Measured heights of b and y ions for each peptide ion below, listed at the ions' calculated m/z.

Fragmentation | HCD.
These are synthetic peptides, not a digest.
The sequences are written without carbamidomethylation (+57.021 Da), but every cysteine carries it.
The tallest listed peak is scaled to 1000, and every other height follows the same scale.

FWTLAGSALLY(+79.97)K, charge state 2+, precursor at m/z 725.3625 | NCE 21
    147.113 , 100 y1
    334.155 , 690 b2
    390.142 , 170 y2
    435.203 , 320 b3
    503.227 , 80 y3
    548.287 , 80 b4
    558.789 , 50 y10^2
    616.311 , 110 y4
    619.324 , 290 b5
    651.828 , 160 y11^2
    676.345 , 40 b6
    687.348 , 80 y5
    763.377 , 20 b7
    774.380 , 150 y6
    831.401 , 1000 y7
    902.438 , 740 y8
    947.499 , 40 b9
    1015.522 , 360 y9
    1060.583 , 70 b10
    1116.570 , 990 y10
    1303.612 , 20 b11

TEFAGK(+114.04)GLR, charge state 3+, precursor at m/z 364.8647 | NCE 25
    175.119 , 190 y1
    231.098 , 950 b2
    288.203 , 90 y2
    294.185 , 300 y4^2
    322.696 , 270 y5^2
    345.224 , 980 y3
    358.214 , 300 y6^2
    378.166 , 140 b3
    431.748 , 520 y7^2
    449.203 , 50 b4
    496.270 , 20 y8^2
    506.225 , 20 b5
    587.362 , 420 y4
    644.384 , 1000 y5
    715.421 , 510 y6

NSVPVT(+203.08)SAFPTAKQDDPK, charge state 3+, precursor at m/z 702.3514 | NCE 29
    147.113 , 20 y1
    202.082 , 210 b2
    244.166 , 690 y2
    301.151 , 350 b3
    359.193 , 20 y3
    602.278 , 10 y5
    652.828 , 20 y12^2
    730.373 , 20 y6
    801.410 , 1000 y7
    902.952 , 90 y15^2
    952.486 , 150 y16^2
    999.511 , 190 y9
    1146.579 , 60 y10
    1217.616 , 20 y11
    1304.648 , 40 y12

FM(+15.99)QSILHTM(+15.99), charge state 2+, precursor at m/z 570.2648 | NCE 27
    166.053 , 646 y1
    267.101 , 208 y2
    295.111 , 542 b2
    404.160 , 271 y3
    423.170 , 125 b3
    487.742 , 104 b8^2
    496.731 , 448 y8^2
    510.202 , 62 b4
    517.244 , 333 y4
    623.286 , 42 b5
    630.328 , 167 y5
    717.360 , 458 y6
    845.419 , 1000 y7
    873.429 , 62 b7
    974.476 , 73 b8
    992.454 , 62 y8

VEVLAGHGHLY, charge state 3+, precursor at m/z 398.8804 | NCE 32
    182.081 , 290 y1
    229.118 , 1000 b2
    295.165 , 170 y2
    313.656 , 110 y5^2
    328.187 , 60 b3
    342.167 , 160 y6^2
    377.685 , 320 y7^2
    432.224 , 480 y3
    434.227 , 260 y8^2
    483.761 , 40 y9^2
    489.246 , 290 y4
    626.305 , 190 y5
    683.326 , 340 y6
    754.363 , 730 y7
    867.447 , 340 y8